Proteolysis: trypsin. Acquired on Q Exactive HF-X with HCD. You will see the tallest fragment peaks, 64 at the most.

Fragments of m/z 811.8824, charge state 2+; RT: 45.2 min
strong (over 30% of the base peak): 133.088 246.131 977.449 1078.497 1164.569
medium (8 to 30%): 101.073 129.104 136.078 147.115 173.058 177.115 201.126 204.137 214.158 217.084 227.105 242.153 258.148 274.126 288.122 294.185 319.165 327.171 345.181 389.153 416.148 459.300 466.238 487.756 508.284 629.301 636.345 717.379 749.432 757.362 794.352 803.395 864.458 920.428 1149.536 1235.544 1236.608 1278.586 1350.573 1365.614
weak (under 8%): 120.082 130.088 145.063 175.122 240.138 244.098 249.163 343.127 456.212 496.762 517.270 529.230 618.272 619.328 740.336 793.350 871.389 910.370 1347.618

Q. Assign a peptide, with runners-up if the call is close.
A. {"SGISEATGYQYFDGK": "99%"}

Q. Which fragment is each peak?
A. {"imm. Q": 101.073, "imm. F": 120.082, "y1-H2O": 129.104, "y1-NH3": 130.088, "imm. Y": 136.078, "b2": 145.063, "y1": 147.115, "y2": 204.137, "b3-H2O": 240.138, "b3": 258.148, "internal-SEA": 288.122, "y3": 319.165, "b4-H2O": 327.171, "b4": 345.181, "b5-H2O": 456.212, "y4": 466.238, "y5": 629.301, "y6-NH3": 740.336, "y6": 757.362, "y7": 920.428, "y8": 977.449, "y9": 1078.497, "y10": 1149.536, "y11": 1278.586, "y12": 1365.614}

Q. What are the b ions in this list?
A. b2, b3 and b4.

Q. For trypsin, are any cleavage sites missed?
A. Missed sites: 0.